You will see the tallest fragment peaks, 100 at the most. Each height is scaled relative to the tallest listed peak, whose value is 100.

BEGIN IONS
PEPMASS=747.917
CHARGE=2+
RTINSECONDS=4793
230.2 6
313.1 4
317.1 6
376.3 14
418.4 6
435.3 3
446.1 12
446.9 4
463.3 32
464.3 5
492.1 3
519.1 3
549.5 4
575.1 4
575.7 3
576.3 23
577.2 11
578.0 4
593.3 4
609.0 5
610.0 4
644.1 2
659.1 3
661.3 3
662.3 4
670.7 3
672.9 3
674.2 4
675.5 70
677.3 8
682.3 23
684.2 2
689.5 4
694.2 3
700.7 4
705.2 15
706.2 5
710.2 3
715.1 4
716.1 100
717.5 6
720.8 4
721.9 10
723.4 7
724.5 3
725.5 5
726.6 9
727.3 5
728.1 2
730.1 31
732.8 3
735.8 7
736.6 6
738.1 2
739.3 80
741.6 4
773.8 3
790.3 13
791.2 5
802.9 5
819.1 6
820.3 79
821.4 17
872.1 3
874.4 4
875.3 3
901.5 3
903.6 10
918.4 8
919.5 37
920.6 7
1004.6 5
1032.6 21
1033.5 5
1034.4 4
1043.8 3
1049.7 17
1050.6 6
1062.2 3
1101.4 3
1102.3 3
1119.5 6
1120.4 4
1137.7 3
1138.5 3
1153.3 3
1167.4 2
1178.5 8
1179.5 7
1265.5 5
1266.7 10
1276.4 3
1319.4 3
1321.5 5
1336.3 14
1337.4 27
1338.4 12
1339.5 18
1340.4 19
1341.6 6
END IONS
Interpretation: (tmt)-SEMQDVISK(tmt) (very high, 99%)
Modifications: a TMT 6/10/11-plex tag on the N-terminus and a TMT 6/10/11-plex tag on K9
Calculated mass: 1493.8165 Da
Intensity explained: 48%
Backbone bonds with an ion: 8 of 8
Protein match: Phosphatidylinositol 3,4,5-trisphosphate-dependent Rac exchanger 2 protein (Prex2, Q3LAC4)
Residues: 465-473
Measured neutral mass: 1493.819 Da
Order not shown by the fragments: none
Peak labels: 317.1 (b1) | 376.3 (y1) | 418.4 (a2) | 446.1 (b2) | 446.9 (b2 13C) | 463.3 (y2) | 464.3 (y2 13C) | 576.3 (y3) | 675.5 (y4) | 705.2 (b4) | 706.2 (b4 13C) | 739.3 (parent-H2O^2+) | 790.3 (y5) | 791.2 (y5 13C) | 820.3 (b5) | 821.4 (b5 13C) | 918.4 (y6) | 919.5 (b6) | 920.6 (b6 13C) | 1032.6 (b7) | 1033.5 (b7 13C) | 1049.7 (y7) | 1050.6 (y7 13C) | 1119.5 (b8) | 1120.4 (b8 13C)

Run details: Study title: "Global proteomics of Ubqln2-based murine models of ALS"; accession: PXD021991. Organisms in this study: Homo sapiens and Mus musculus. Conditions of this sample: material: hippocampus; tmt channels: Ubqln2 knockout and wild type littermates mixed; method: TMT10-plex SPS-MS3, Orbitrap Fusion; fraction: 3. Digestion was done with trypsin. Which fragmentation method? CID. Fragment m/z values are accurate only to about 0.5.